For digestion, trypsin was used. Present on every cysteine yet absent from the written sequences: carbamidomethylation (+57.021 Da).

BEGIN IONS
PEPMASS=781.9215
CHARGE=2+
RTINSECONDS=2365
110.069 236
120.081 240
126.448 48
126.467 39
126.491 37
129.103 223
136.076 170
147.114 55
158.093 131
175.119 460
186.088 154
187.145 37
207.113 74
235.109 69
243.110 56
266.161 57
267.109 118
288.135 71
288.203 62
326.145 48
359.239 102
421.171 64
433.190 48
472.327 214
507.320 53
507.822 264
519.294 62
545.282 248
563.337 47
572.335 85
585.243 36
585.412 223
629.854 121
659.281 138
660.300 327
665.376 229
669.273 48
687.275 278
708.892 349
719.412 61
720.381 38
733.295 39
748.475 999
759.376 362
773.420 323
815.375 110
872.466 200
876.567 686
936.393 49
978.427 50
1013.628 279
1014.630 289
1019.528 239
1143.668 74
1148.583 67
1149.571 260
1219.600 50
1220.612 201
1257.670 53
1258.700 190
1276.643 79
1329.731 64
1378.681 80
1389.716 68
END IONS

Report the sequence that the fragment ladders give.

The precursor sits at m/z 781.9215 with charge 2+, so the neutral mass is 1561.828 Da.

Stepping through the y ions from the C-terminus, beginning from water plus a proton (19.018):
y1 175.119: +156.101 = R
y2 288.203: +113.084 = L/I
y3 359.239: +71.036 = A
y4 472.327: +113.088 = L/I
y5 585.412: +113.085 = L/I
y6 748.475: +163.063 = Y
y7 876.567: +128.092 = K
y8 1013.628: +137.061 = H
MH+ minus the last y ion: 549.21 = a gap, not read here

Starting from a proton (1.007), the b series reads from the N-terminus:
b2 235.109: +234.102 = a gap (could be A + Y, or F + S, or H + P, in either order)
b? 421.171: +186.062 = a gap (could be W, or A + D, or E + G, in either order)
b? 687.275: +266.104 = a gap (could be E + H, in either order)
b? 815.375: +128.100 = K
b? 978.427: +163.052 = Y

From b 421.171, y 1013.628 and the neutral mass: 129.04 = E

That gives {234.102}{186.062}EHKYLLALR; these steps do not settle the rest. Any L could be I.

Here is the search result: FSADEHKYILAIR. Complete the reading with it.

234.102 = FS (calculated 234.100)
186.062 = AD (calculated 186.064)
The whole peptide comes to 1561.825 Da, against 1561.828 measured.

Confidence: almost certain
Peak annotations: 110.069 H immonium; 120.081 F immonium; 136.076 Y immonium; 158.093 y1-NH3; 175.119 y1; 207.113 a2; 235.109 b2; 266.161 int. HK; 267.109 int. EH; 288.135 b3-H2O; 288.203 y2; 359.239 y3; 421.171 b4; 472.327 y4; 507.320 y8^2+; 585.412 y5; 659.281 a6; 669.273 b6-H2O; 687.275 b6; 748.475 y6; 773.420 p-NH3^2+; 815.375 b7; 876.567 y7; 978.427 b8; 1013.628 y8; 1014.630 y8 isotope
Probably mixed in: NAGTAEFLVDQQNR (2+, m/z 781.88): 186.088 b2; 243.110 b3; 545.282 y4; 759.376 y6; 872.466 y7; 1019.528 y8